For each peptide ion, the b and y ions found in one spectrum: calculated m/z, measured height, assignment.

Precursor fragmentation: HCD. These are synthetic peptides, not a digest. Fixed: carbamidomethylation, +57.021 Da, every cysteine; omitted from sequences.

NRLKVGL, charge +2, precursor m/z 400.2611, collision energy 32
132.10 28 y1+
189.12 53 y2+
256.67 3 b4++
271.15 21 b2+
288.19 4 y3+
306.20 36 b5++
334.71 18 b6++
343.24 1 y6++
384.24 15 b3+
416.29 5 y4+
512.33 100 b4+
529.37 6 y5+
611.40 34 b5+
668.42 12 b6+

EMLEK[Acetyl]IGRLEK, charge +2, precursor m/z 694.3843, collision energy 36
147.11 18 y1+
261.09 70 b2+
276.16 7 y2+
374.17 11 b3+
389.24 8 y3+
443.28 14 y7++
500.27 1 b8++
503.22 4 b4+
507.80 8 y8++
545.34 9 y4+
564.34 20 y9++
602.36 100 y5+
629.86 8 y10++
673.32 5 b5+
715.45 92 y6+
885.55 89 y7+
1014.59 91 y8+
1112.61 5 b9+
1127.68 61 y9+
1241.66 14 b10+

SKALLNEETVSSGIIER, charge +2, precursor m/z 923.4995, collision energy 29
175.12 26 y1+
216.13 43 b2+
287.17 35 b3+
304.16 9 y2+
400.26 30 b4+
417.25 17 y3+
513.34 35 b5+
530.33 4 y4+
587.35 13 y5+
627.38 9 b6+
674.38 13 y6+
756.43 9 b7+
761.42 48 y7+
860.48 26 y8+
879.98 9 y16++
885.47 13 b8+
961.53 48 y9+
986.52 9 b9+
1085.58 13 b10+
1090.57 52 y10+
1219.62 48 y11+
1316.67 13 b13+
1333.66 100 y12+
1429.75 9 b14+
1446.74 70 y13+
1559.83 30 y14+
1630.86 22 y15+